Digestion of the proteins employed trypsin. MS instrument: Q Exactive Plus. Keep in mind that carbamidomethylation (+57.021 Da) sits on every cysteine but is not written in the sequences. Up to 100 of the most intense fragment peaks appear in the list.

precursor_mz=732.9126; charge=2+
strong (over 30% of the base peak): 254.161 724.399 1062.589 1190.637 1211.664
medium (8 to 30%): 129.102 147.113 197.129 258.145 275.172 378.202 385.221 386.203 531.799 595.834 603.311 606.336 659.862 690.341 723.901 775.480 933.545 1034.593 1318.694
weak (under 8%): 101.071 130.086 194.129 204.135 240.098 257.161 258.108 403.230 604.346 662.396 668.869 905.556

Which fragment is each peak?
147.113 -> y(1) +K; 275.172 -> y(2) +Q; 403.230 -> y(3) +Q; 603.311 -> y(5) +AE; 690.341 -> y(6) +S; 1211.664 -> y(11); 606.336 -> y(11)++; 254.161 -> b(2) +PR; 662.396 -> b(6); 775.480 -> b(7) +L; 933.545 -> b(9) +SA; 1062.589 -> b(10) +E; 531.799 -> b(10)++; 1190.637 -> b(11) +Q; 595.834 -> b(11)++; 1318.694 -> b(12) +Q; 659.862 -> b(12)++; 129.102 -> y(1)-H2O; 130.086 -> y(1)-NH3; 257.161 -> y(2)-H2O; 258.145 -> y(2)-NH3; 385.221 -> y(3)-H2O; 386.203 -> y(3)-NH3; 905.556 -> a(9); 1034.593 -> a(10); 723.901 -> precursor-H2O++; 724.399 -> precursor-NH3++; 240.098 -> int EQ-H2O; 258.108 -> int EQ; 101.071 -> Imm-Q

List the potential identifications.
PRPPTLLSAEQQK (confidence 0.99)

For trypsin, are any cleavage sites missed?
None.

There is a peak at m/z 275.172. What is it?
Assignment for m/z 275.172: y(2), i.e. the last 2 residues (QK), charge 1+.